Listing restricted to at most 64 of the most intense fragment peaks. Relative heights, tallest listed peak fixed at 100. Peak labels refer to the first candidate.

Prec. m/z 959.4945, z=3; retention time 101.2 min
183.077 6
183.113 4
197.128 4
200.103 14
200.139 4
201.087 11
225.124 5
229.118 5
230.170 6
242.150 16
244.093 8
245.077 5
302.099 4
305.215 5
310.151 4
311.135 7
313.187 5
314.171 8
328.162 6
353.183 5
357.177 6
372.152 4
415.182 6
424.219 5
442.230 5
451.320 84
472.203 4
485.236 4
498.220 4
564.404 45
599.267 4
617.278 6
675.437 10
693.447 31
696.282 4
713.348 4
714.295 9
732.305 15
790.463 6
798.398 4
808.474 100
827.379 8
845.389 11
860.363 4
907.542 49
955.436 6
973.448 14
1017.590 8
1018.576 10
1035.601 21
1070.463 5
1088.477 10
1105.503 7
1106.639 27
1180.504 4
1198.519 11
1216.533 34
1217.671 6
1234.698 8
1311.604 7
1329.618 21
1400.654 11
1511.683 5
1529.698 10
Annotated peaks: 808.474 [y4], 451.320 [y1], 907.542 [y5], 564.404 [y2], 1216.533 [b11], 693.447 [y3], 1106.639 [y7], 1035.601 [y6], 1329.618 [b12], 242.150 [internal-LQ], 732.305 [b7], 200.103 [internal-QA], 973.448 [b9], 1198.519 [b11-H2O], 1400.654 [b13], 845.389 [b8], 201.087 [internal-AE], 1088.477 [b10], 675.437 [y3-H2O], 1018.576 [y6-NH3], 1529.698 [b14], 714.295 [b7-H2O], 314.171 [internal-IAE], 244.093 [internal-QD], 1017.590 [y6-H2O], 1234.698 [y8], 827.379 [b8-H2O], 1311.604 [b12-H2O], 955.436 [b9-H2O], 328.162 [internal-QAQ], 357.177 [internal-DLQ], 1217.671 [y8-NH3], 790.463 [y4-H2O], 183.077 [internal-AE-H2O], 415.182 [b4], 617.278 [b6], 442.230 [internal-QIAE], 229.118 [b2], 1511.683 [b14-H2O], 305.215 [intact tag], 313.187 [internal-QIA], 245.077 [internal-DE], 1070.463 [b10-H2O], 372.152 [internal-QDQ], 302.099 [internal-DGE], 599.267 [b6-H2O], 485.236 [internal-LQDQ], 472.203 [internal-DLQD], 498.220 [b5-H2O]
Best hit: LDGETTDLQDQIAELQAQVDELK[TMTpro]
Match probability: 0.99
Formula: C116[13C]7H203N29[15N]2O47
Monoisotopic mass: 2875.4623 Da
Bond coverage: 19 of 22
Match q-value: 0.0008
Protein: Myosin-10 (Myh10, Q9JLT0)
Residues: 1060-1082
Observed mass: 2875.462 Da
Order taken from the database: L1-D2, G3-E4

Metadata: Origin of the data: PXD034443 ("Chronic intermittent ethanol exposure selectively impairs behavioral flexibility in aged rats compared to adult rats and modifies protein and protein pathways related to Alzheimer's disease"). organism=Rattus norvegicus. Conditions of this sample: material: hippocampus; time: young adult (8 weeks old at start); tmt mix: ethanol gavage and water gavage rats; fraction: 11. The enzyme used for digestion was trypsin. Instrument of acquisition: Q Exactive HF.